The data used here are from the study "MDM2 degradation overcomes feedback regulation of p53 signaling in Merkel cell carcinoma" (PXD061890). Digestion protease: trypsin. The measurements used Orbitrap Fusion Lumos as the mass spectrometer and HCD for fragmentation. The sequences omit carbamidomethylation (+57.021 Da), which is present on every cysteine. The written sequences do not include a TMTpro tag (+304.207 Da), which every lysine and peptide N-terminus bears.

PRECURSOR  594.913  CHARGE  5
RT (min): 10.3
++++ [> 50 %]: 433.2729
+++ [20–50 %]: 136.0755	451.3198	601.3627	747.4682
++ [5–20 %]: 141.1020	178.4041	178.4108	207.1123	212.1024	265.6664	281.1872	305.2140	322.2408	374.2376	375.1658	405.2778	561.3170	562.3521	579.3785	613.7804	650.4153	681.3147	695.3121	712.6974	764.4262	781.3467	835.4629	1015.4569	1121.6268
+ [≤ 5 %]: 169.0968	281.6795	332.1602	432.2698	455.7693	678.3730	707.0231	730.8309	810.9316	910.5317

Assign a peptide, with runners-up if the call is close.
QPAYAPTTTDHQPHPNYPAQK
Estimated probability: 99%

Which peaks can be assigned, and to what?
y1 (451.3198), y2 (579.3785), y3 (650.4153), y4 (747.4682), y4 2+ (374.2376), y5 (910.5317), y5 2+ (455.7693), y7 (1121.6268), y7 2+ (561.3170), y9 2+ (678.3730), y11 2+ (810.9316), y16 3+ (712.6974), b1 (433.2729), b3 (601.3627), b4 (764.4262), b5 (835.4629), y2-NH3 (562.3521), y2-NH3 2+ (281.6795), a1 (405.2778), internal-PA-CO (141.1020), internal-PA (169.0968), internal-PN (212.1024), internal-PAY (332.1602), internal-PNY (375.1658), immonium Y (136.0755), intact tag (305.2140)

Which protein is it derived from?
Isoform 6 of MYND-type zinc finger-containing chromatin reader ZMYND8 (ZMYND8, Q9ULU4-6), residues 958 to 978; it is shared, with other genes numbering 3.